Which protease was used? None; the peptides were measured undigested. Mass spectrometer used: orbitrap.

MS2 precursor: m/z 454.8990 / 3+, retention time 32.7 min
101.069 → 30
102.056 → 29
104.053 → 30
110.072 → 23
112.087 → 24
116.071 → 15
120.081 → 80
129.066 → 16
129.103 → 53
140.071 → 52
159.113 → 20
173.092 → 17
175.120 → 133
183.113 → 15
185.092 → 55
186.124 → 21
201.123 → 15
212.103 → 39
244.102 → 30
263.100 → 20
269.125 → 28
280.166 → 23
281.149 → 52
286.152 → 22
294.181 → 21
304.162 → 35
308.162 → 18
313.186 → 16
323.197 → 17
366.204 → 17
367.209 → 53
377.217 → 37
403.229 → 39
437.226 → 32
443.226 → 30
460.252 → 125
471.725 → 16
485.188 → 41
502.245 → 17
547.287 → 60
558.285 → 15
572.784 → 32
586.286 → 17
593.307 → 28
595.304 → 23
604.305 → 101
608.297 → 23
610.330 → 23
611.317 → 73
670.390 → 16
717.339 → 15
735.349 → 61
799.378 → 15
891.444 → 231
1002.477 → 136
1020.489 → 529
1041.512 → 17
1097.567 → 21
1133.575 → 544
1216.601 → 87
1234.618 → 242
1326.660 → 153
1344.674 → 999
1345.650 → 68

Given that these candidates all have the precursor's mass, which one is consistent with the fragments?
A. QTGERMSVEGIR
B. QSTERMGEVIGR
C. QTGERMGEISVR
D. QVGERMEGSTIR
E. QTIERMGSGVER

E, that is, QTIERMGSGVER.

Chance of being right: 99%
Matched peaks: 101.069 (a1), 102.056 (imm E), 104.053 (imm M), 112.087 (imm R-NH3), 175.120 (y1), 212.103 (b2-H2O), 286.152 (y2-H2O), 304.162 (y2), 403.229 (y3), 437.226 (y8-H2O^2+), 443.226 (y4-NH3), 460.252 (y4), 471.725 (b9-H2O^2+), 547.287 (y5), 558.285 (y10-H2O^2+), 586.286 (y6-H2O), 604.305 (y6), 610.330 (b5-H2O), 611.317 (b5-NH3), 717.339 (y7-H2O), 735.349 (y7), 799.378 (b7-NH3), 891.444 (y8), 1002.477 (y9-H2O), 1020.489 (y9), 1041.512 (b10-H2O), 1133.575 (y10), 1216.601 (y11-H2O), 1234.618 (y11)